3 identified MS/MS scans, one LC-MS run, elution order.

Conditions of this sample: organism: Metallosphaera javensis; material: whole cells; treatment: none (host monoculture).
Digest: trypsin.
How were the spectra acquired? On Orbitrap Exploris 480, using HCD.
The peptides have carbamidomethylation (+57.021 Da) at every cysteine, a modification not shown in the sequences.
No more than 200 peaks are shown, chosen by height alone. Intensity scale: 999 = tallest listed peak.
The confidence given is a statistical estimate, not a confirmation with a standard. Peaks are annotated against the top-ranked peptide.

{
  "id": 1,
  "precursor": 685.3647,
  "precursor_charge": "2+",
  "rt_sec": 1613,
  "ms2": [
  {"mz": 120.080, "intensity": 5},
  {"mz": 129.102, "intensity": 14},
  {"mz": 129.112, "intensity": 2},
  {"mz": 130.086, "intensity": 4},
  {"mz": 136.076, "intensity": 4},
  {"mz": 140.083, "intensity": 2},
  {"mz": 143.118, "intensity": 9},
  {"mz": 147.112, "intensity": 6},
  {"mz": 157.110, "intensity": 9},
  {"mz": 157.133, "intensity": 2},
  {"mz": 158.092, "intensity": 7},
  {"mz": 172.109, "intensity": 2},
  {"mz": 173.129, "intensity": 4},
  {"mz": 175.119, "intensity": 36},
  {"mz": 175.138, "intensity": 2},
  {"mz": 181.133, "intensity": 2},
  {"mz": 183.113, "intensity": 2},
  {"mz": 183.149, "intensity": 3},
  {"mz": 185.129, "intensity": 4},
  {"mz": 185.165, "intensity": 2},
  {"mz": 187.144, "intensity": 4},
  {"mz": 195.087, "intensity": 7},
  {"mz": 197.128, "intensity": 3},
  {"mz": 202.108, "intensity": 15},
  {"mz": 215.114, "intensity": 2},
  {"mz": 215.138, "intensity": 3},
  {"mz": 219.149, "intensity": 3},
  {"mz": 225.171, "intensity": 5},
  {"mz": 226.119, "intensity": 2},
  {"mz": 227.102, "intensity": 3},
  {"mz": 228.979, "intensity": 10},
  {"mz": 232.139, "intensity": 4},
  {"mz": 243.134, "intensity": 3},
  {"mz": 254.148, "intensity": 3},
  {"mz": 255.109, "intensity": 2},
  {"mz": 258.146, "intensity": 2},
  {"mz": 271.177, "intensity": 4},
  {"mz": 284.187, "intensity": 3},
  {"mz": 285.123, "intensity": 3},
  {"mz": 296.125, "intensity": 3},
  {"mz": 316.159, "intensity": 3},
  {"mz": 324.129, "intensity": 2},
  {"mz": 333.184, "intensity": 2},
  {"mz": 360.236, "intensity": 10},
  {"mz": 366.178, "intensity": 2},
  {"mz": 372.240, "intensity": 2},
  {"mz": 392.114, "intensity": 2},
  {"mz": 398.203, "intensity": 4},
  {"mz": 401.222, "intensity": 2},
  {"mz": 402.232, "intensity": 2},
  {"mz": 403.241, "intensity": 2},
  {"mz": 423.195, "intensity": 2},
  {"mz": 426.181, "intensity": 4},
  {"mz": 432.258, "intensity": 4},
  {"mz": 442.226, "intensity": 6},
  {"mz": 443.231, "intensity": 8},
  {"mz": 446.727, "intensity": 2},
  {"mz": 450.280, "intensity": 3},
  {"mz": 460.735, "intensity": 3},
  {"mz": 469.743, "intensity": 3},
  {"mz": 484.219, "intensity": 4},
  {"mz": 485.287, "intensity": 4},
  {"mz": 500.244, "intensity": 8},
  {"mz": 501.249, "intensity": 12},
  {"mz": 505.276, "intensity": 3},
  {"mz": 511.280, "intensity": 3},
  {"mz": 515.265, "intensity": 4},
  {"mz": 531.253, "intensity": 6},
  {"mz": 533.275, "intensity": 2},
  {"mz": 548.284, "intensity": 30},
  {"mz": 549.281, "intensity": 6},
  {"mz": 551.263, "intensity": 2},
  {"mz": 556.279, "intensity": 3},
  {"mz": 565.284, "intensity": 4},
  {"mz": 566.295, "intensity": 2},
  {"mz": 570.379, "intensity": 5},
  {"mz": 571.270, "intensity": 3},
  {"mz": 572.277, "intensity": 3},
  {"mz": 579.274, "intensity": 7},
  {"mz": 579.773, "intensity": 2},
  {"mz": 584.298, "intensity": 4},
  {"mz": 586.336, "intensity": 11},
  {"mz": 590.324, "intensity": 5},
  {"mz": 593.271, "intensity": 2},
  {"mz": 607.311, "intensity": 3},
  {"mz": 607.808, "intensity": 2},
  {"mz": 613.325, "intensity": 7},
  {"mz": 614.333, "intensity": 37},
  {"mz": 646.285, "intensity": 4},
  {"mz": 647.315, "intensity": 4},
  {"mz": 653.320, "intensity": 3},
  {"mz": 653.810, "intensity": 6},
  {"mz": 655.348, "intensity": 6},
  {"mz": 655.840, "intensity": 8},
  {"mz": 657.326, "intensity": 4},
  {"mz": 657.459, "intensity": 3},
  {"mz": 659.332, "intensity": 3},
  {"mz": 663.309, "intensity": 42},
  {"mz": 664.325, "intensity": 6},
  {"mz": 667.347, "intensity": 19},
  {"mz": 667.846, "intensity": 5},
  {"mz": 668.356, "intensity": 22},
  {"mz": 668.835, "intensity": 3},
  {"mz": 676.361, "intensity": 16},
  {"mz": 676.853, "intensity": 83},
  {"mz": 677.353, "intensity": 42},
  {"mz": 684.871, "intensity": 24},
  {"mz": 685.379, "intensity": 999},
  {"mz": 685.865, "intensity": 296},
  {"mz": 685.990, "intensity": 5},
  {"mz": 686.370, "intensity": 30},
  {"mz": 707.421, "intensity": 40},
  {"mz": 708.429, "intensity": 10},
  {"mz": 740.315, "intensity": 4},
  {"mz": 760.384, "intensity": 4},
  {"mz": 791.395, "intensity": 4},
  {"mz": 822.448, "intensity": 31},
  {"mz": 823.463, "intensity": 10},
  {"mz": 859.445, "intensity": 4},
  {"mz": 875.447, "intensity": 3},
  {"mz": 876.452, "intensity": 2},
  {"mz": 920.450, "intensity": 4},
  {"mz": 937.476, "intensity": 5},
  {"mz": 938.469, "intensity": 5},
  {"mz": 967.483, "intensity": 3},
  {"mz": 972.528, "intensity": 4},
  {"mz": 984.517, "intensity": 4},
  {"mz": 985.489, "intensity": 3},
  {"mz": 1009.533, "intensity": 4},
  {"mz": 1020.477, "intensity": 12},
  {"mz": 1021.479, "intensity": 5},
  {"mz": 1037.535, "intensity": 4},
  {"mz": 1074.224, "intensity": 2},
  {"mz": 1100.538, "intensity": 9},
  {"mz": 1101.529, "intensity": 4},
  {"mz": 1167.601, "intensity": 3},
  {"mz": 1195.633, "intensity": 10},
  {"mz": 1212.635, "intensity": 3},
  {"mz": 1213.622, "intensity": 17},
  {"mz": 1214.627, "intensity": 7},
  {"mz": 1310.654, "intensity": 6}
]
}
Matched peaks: 175.119 y1+, 232.139 y2+, 333.184 y3+, 432.258 y4+, 707.421 y6+, 822.448 y7+, 937.476 y8+, 1100.538 y9+, 1213.622 y10+, 607.311 y10++, 548.284 b4+, 663.309 b5+, 791.395 b6+, 469.743 b7++, 1037.535 b8+, 157.110 y1-H2O+, 158.092 y1-NH3+, 215.114 y2-NH3+, 316.159 y3-NH3+, 531.253 b4-NH3+, 646.285 b5-NH3+, 460.735 b7-H2O++, 129.112 a1+, 676.361 precursor-H2O++, 676.853 precursor-NH3++, 258.146 internal VTG, 120.080 immonium F, 136.076 immonium Y, 607.808 y10++ 13C, 677.353 precursor-NH3++ 13C, 708.429 y6+ 13C, 1214.627 y10+ 13C
Interpretation: RLYDDKFVTGR, probability 90% / RIYDDKFVTGR, probability 10%
Theoretical neutral mass: 1368.7150 Da | Mass error: -0.1 ppm | Bond coverage: 10 of 10

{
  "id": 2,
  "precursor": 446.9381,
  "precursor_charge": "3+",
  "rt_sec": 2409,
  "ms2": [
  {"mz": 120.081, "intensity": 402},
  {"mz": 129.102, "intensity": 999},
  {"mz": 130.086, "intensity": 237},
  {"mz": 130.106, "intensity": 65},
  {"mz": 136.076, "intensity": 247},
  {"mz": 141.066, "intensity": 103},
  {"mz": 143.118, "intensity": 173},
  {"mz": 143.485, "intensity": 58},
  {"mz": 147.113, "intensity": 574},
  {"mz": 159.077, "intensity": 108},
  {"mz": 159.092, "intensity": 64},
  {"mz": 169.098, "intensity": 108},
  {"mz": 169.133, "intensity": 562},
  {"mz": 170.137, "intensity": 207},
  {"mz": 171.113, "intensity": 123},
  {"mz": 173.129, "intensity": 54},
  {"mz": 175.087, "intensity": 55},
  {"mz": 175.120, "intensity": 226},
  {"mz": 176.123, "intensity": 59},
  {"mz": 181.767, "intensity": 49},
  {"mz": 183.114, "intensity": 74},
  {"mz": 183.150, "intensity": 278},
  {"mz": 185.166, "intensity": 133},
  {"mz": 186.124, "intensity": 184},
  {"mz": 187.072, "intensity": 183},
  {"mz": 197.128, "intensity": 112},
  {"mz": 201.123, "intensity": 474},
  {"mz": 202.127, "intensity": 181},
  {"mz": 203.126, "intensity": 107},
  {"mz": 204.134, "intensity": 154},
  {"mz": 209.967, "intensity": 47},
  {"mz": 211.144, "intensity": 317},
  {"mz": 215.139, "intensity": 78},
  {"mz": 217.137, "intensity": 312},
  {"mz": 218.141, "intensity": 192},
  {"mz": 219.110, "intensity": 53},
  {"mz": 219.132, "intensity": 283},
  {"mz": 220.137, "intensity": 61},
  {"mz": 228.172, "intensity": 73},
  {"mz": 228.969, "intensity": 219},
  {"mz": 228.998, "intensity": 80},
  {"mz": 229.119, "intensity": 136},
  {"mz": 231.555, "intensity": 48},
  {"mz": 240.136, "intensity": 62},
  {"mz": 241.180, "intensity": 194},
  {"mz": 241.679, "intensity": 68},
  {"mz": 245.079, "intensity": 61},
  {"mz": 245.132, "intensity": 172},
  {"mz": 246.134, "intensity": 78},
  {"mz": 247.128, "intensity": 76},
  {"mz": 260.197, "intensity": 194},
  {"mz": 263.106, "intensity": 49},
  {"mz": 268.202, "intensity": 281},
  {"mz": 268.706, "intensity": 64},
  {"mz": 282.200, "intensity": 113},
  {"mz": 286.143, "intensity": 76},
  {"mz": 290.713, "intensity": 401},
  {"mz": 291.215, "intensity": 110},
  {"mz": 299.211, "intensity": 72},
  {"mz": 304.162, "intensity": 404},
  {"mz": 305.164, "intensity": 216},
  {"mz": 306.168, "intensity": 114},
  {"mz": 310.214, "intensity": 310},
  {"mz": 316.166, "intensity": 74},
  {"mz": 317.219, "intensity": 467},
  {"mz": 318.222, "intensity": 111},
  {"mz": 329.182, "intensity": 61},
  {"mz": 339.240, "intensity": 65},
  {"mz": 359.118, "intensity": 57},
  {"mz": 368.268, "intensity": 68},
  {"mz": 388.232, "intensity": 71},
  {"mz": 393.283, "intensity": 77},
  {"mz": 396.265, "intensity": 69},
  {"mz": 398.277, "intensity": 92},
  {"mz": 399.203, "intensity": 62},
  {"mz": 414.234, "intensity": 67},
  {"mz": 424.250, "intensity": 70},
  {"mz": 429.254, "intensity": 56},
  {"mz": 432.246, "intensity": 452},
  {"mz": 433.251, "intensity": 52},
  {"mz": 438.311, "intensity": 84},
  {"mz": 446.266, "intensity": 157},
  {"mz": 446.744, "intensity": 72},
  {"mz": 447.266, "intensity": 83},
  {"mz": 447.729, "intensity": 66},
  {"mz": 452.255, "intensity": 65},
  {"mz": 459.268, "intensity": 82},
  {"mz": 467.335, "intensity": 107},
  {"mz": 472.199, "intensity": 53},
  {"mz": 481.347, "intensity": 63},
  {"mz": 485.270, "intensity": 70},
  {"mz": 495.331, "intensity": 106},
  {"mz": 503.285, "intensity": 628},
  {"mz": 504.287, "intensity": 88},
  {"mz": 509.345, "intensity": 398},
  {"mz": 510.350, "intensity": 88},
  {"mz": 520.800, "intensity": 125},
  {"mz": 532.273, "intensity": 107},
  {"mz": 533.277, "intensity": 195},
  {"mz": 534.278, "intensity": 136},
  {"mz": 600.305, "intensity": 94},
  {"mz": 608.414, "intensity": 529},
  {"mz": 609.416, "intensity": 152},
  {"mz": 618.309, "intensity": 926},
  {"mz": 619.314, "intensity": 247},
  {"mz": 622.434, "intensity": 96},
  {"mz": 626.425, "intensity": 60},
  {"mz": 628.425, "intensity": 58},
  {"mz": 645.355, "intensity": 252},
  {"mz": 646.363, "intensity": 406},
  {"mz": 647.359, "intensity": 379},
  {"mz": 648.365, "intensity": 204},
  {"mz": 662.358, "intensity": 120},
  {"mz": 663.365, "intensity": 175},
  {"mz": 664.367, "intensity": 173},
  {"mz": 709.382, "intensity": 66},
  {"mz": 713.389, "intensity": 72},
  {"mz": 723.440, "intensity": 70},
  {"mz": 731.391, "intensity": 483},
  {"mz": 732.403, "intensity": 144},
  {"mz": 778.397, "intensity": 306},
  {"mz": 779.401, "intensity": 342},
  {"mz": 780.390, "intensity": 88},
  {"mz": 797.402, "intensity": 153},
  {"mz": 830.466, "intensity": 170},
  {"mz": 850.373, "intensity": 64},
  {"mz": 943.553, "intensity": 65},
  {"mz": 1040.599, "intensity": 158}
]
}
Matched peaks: 147.113 y1+, 260.197 y2+, 317.219 y3+, 432.246 y4+, 503.285 y5+, 618.309 y6+, 731.391 y7+, 830.466 y8+, 943.553 y9+, 1040.599 y10+, 520.800 y10++, 171.113 b2+, 299.211 b3+, 396.265 b4+, 509.345 b5+, 608.414 b6+, 129.102 y1-H2O+, 130.086 y1-NH3+, 414.234 y4-H2O+, 485.270 y5-H2O+, 600.305 y6-H2O+, 713.389 y7-H2O+, 143.118 a2+, 368.268 a4+, 286.143 internal DGL, 310.214 internal PLV, 339.240 internal KPL, 359.118 internal DADG, 438.311 internal KPLV, 130.106 y1-H2O+ 13C, 318.222 y3+ 13C, 433.251 y4+ 13C, 504.287 y5+ 13C, 510.350 b5+ 13C, 609.416 b6+ 13C, 619.314 y6+ 13C
Interpretation: LGKPLVLDADGLK, probability 99%
Theoretical neutral mass: 1337.7919 Da | Mass error: +0.5 ppm | Bond coverage: 11 of 12

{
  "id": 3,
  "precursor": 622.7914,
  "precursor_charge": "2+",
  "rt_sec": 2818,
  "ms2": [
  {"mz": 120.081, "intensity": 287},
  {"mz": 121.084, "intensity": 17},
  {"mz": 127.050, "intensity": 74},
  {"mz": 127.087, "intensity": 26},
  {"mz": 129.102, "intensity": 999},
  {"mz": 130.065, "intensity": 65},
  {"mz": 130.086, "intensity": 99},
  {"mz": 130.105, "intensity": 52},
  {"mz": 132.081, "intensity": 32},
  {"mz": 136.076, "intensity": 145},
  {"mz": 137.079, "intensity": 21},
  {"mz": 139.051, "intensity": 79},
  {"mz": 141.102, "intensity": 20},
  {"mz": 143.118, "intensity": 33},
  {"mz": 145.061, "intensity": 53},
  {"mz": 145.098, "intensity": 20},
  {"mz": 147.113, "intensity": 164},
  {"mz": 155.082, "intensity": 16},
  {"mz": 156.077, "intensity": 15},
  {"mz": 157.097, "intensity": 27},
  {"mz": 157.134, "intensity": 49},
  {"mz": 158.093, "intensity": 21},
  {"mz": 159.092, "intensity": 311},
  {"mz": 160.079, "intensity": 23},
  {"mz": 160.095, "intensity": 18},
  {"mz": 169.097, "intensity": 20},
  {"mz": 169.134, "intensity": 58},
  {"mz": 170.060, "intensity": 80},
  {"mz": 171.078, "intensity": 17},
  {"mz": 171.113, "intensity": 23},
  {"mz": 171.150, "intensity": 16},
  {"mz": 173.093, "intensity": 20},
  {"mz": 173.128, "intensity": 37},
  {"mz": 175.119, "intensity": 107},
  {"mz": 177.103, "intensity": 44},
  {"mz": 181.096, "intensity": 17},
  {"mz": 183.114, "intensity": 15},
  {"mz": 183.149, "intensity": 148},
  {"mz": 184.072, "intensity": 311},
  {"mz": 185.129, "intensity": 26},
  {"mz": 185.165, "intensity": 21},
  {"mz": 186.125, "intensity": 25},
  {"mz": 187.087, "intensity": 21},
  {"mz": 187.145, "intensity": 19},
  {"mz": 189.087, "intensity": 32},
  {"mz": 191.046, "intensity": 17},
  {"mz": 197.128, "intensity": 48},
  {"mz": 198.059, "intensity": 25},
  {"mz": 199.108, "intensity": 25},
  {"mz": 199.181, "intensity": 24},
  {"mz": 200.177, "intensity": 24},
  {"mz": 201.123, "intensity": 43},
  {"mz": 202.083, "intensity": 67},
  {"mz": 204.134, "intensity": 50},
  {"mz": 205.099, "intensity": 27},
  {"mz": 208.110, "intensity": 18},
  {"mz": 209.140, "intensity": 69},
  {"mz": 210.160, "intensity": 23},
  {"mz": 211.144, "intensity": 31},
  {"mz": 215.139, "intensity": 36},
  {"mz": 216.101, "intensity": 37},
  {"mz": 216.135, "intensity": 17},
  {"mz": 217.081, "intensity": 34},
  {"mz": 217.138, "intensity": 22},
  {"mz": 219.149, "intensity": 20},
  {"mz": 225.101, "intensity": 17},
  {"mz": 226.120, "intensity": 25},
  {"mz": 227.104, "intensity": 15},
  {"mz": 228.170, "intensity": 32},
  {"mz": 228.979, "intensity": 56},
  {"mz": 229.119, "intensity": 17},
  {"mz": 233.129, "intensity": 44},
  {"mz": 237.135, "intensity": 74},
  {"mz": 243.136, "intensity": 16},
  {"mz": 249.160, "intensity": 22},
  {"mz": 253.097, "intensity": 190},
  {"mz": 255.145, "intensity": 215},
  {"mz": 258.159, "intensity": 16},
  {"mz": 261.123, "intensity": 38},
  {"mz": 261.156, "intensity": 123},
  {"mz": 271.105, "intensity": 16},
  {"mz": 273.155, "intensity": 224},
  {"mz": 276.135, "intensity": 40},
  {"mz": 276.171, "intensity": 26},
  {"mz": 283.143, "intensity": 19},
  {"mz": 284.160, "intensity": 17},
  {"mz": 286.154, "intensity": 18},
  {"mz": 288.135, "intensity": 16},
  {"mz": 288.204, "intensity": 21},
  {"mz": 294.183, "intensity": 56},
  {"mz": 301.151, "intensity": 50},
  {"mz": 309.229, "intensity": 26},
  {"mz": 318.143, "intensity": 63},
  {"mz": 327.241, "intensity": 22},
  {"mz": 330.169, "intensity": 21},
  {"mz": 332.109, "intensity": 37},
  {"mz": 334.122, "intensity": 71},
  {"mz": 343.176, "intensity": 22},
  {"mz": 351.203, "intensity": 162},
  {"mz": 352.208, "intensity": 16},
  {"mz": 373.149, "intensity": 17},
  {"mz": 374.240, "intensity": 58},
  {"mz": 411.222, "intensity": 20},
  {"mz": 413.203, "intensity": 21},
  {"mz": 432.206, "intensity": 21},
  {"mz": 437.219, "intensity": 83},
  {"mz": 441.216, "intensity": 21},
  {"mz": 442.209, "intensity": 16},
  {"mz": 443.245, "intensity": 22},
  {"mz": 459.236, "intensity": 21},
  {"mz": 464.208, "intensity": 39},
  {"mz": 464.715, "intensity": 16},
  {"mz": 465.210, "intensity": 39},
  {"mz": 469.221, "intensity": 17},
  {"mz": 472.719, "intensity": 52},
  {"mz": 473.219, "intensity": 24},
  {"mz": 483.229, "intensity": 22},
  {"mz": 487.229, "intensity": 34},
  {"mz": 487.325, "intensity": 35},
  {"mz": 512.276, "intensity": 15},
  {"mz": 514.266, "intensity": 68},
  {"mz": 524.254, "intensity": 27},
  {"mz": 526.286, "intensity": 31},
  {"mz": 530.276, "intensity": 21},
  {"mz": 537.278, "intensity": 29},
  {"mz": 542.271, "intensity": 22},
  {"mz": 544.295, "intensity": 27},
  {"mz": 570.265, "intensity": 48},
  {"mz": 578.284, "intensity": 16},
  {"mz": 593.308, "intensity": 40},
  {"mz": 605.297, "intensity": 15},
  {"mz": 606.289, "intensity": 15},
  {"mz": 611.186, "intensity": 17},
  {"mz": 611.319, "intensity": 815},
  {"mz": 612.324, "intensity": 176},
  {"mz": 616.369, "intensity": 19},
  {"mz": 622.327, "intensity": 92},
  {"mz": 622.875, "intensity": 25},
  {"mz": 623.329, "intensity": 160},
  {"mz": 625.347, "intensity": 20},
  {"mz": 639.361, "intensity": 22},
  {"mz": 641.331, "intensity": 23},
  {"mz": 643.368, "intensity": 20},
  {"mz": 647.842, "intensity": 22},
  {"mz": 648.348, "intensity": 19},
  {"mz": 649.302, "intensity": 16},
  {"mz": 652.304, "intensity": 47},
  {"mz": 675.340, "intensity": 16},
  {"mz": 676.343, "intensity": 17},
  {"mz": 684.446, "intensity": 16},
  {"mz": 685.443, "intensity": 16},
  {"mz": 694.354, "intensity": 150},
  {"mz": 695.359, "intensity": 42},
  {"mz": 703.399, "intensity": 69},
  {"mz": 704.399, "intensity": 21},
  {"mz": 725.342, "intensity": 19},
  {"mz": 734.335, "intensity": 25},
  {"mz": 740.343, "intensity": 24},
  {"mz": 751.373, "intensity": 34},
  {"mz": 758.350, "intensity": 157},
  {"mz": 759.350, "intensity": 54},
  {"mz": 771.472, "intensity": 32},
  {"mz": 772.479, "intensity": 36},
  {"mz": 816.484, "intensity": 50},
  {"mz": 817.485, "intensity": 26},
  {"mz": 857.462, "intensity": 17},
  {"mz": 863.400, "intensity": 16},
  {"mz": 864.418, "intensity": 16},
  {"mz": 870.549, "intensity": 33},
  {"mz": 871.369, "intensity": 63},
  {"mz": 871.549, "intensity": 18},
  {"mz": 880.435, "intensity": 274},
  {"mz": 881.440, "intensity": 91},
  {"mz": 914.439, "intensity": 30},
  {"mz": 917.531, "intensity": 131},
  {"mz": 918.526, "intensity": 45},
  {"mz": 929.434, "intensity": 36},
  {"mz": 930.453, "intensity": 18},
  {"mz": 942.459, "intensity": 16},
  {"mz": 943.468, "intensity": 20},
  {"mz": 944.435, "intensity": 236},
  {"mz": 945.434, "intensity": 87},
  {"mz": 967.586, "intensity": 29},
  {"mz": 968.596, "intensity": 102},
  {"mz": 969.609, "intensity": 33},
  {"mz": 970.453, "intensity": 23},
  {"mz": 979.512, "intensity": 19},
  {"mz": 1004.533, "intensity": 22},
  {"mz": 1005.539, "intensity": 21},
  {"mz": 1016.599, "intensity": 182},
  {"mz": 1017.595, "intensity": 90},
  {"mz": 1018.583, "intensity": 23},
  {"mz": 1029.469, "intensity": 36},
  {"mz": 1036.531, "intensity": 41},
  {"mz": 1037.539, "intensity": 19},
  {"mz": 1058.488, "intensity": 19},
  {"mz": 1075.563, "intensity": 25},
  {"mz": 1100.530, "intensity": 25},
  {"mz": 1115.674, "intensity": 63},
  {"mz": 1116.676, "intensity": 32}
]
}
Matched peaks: 147.113 y1+, 294.183 y2+, 351.203 y3+, 514.266 y4+, 611.319 y5+, 758.350 y6+, 944.435 y7+, 472.719 y7++, 1100.530 y9+, 145.061 b2+, 202.083 b3+, 301.151 b4+, 487.229 b5+, 129.102 y1-H2O+, 130.086 y1-NH3+, 276.171 y2-H2O+, 694.354 y6-CH4SO+, 880.435 y7-CH4SO+, 464.208 y7-NH3++, 1036.531 y9-CH4SO+, 127.050 b2-H2O+, 184.072 b3-H2O+, 283.143 b4-H2O+, 469.221 b5-H2O+, 570.265 b6-CH4SO+, 273.155 a4+, 459.236 a5+, 318.143 internal PYG, 343.176 internal GVW, 465.210 internal PYGF, 120.081 immonium F, 136.076 immonium Y, 159.092 immonium W, 121.084 immonium F 13C, 130.105 y1-H2O+ 13C, 137.079 immonium Y 13C, 160.095 immonium W 13C, 352.208 y3+ 13C, 473.219 y7++ 13C, 612.324 y5+ 13C, 695.359 y6-CH4SO+ 13C, 759.350 y6+ 13C, 881.440 y7-CH4SO+ 13C, 945.434 y7+ 13C, 1037.539 y9-CH4SO+ 13C
Interpretation: GSGVWM(+15.99)PYGFK, probability 99%
Theoretical neutral mass: 1243.5696 Da | Mass error: -1.1 ppm | Bond coverage: 9 of 10